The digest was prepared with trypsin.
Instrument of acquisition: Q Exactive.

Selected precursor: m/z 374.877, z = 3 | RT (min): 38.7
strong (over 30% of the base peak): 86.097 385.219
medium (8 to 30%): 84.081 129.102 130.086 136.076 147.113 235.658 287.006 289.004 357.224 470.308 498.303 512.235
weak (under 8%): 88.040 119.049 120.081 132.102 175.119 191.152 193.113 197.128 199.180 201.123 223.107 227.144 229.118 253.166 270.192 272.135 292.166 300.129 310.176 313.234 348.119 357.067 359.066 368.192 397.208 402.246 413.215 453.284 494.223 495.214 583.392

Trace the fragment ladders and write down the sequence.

With m/z 374.877 and charge 3+, the precursor has a neutral mass of 1121.609 Da.

We read the y series from the C-terminus, starting from water plus a proton (19.018):
y1 147.113: +128.095 = K
y2 310.176: +163.063 = Y
y3 397.208: +87.032 = S
y4 512.235: +115.027 = D
From the end of the y ladder to the whole peptide (MH+): 610.38 = a gap, left open

From a start of one proton (1.007), the b ions read from the N-terminal end:
b2 270.192: +269.185 = a mass that would fit L/I + R
b3 385.219: +115.027 = D
b4 498.303: +113.084 = L/I

Between the cleavages of b 498.303 and y 512.235, by the precursor mass: 113.09 = L/I

So far the sequence reads <gap 269.185>DLLDSYK, with masses in place of the unread parts. I and L are not distinguished.

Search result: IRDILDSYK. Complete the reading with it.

269.185 = IR (calculated 269.185)
The peptide's calculated mass is 1121.608 Da.

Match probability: 99%
What each peak is: y1 (147.11), y2 (310.18), y3 (397.21), y4 (512.24), b2 (270.19), b3 (385.22), b3(2+) (193.11), b4 (498.30), y1-18 (129.10), y1-17 (130.09), y2-18 (292.17), y4-18 (494.22), b2-17 (253.17), b3-17 (368.19), a3 (357.22), a4 (470.31), int(DI-28) (201.12), int(DI) (229.12), int(RD) (272.14), imm. K-17 (84.08), imm. L/I (86.10), imm. D (88.04), imm. Y (136.08)